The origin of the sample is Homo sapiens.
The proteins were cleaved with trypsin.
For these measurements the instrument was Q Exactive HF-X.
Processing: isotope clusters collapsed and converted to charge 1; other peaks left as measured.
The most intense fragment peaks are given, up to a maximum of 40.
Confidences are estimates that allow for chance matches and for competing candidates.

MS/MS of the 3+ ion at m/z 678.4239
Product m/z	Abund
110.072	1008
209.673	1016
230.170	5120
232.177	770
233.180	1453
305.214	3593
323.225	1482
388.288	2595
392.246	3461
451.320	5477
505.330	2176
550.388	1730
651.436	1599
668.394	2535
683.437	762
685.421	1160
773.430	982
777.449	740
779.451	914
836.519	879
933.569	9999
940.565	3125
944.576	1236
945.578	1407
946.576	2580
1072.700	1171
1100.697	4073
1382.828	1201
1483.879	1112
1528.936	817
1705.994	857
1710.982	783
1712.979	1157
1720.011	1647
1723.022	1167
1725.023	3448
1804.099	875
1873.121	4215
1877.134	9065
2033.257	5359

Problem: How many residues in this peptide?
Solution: It contains 10 residues.

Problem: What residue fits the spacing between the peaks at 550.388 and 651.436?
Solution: Here the gap is 101.048, a match for threonine (T) with its residue mass of 101.048.

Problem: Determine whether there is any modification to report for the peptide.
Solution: Yes, the peptide carries a TMTpro tag on the N-terminus, a TMTpro tag on K4 and a TMTpro tag on K10.

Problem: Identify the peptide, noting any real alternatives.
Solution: (+304.21)-SIYK(+304.21)PGQTVK(+304.21) (0.99)

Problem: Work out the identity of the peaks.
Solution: {"y1": 451.320, "y2": 550.388, "y3": 651.436, "y5": 836.519, "y6": 933.569, "y7^2": 683.437, "y8": 1528.936, "b1": 392.246, "b2": 505.330, "b3": 668.394, "b4": 1100.697, "b7": 1382.828, "b8": 1483.879, "a4": 1072.700, "parent": 2033.257, "cleaved tag": 305.214}

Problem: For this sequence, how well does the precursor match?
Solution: The calculated m/z equals 678.4240; accordingly, the error equals -0.2 ppm.

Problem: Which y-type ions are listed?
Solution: y1, y2, y3, y5, y6, y7 and y8.